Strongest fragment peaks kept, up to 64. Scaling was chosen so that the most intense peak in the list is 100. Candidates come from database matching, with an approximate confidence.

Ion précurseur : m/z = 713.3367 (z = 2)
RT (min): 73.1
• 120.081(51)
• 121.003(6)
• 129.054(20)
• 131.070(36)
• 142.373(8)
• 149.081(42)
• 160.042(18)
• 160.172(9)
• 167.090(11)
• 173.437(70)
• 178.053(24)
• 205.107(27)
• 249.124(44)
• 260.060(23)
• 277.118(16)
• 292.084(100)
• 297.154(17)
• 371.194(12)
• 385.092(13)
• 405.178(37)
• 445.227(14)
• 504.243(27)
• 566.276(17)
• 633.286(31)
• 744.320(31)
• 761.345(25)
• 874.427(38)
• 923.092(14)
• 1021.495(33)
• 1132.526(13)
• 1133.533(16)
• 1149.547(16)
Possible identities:
#1 FEQFIQENDQK (99%)
PTMs: none
Molecular formula: C63H92N16O22
Monoisotopic mass: 1424.6572 Da
Precursor mass error: +1.1 ppm
Explained intensity: 47%
Bonds covered: 6 of 10
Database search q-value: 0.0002
Source protein: Coiled-coil domain-containing protein 42 (Ccdc42, Q5SV66)
Species: Mus musculus
Neutral mass: 1424.659 Da
Residues whose order the peaks leave open: F1-E2, N8-K11
Fragment ions:
• 120.081(51) F immonium
• 121.003(6) ?
• 129.054(20) ?
• 131.070(36) ?
• 142.373(8) ?
• 149.081(42) ?
• 160.042(18) ?
• 160.172(9) ?
• 167.090(11) ?
• 173.437(70) ?
• 178.053(24) ?
• 205.107(27) ?
• 249.124(44) a2
• 260.060(23) ?
• 277.118(16) b2
• 292.084(100) ?
• 297.154(17) ?
• 371.194(12) internal IQE
• 385.092(13) ?
• 405.178(37) b3
• 445.227(14) ?
• 504.243(27) y4
• 566.276(17) y9-18^2
• 633.286(31) y5
• 744.320(31) y6-17
• 761.345(25) y6
• 874.427(38) y7
• 923.092(14) ?
• 1021.495(33) y8
• 1132.526(13) y9-17
• 1133.533(16) y9-17 M+1
• 1149.547(16) y9

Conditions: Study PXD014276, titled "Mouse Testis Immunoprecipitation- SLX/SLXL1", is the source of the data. Taxonomy: Mus musculus. Recorded for this sample: material: testis lysate; treatment: SLX/SLXL1 antibody immunoprecipitation. The digesting enzyme was trypsin. Ion dissociation was performed by HCD.